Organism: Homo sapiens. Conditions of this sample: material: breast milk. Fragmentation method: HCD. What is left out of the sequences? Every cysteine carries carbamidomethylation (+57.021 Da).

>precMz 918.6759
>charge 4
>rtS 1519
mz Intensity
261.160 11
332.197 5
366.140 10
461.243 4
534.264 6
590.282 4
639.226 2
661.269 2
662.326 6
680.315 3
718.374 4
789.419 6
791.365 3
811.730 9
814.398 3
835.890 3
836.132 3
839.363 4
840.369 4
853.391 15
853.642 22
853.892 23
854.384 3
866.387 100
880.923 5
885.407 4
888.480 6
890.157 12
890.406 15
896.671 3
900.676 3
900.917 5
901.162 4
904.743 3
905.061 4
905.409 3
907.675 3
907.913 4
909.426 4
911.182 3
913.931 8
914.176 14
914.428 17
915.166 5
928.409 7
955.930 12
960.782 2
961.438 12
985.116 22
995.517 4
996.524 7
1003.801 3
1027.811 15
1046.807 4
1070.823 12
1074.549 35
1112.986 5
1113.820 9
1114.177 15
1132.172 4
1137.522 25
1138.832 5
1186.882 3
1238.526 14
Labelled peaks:
y6+	534.264
y7+ +Q	662.326
y8+ +E	791.365
y13+	1238.526
y20++	955.930
y23++ +QAD	1112.986
y26+++ +TRD	866.387
y27+++ +D	904.743
y28+++ +A	928.409
y29+++ +V	961.438
y30+++ +A	985.116
y31+++ +K	1027.811
y32+++ +E	1070.823
y33+++ +E	1113.820
y34+++ +A	1137.522
y34++++	853.391
y35++++ +F	890.157
b2+ +LF	261.160
b3+ +A	332.197
b4+ +E	461.243
b5+ +E	590.282
b6+ +K	718.374
b7+ +A	789.419
b8+ +V	888.480
b10+ +AD	1074.549
b16++	880.923
b17++ +G	909.426
b23+++	811.730
b28+++	960.782
b29+++ +E	1003.801
b15-H2O++	814.398
b17-NH3++	900.917
precursor-H2O++++	913.931
precursor-NH3++++	914.176
y34++++ 13C	853.642
y34++++ 13C2	853.892
y35++++ 13C	890.406
precursor-NH3++++ 13C	914.428
Matches:
- LFAEEKAVADTRDQADGSRASVDSGSSEEQGGSSRA as its M+1 isotope 0.90
Explained intensity: 81%
Protein: Polymeric immunoglobulin receptor (PIGR, P01833)
Residues: 604-639
Species: Homo sapiens
Measured neutral mass: 3670.674 Da (M+1 peak)
Order not fixed by the main ion series: T11-D13, Q14-D16, S18-D23, S24-E28, G31-A36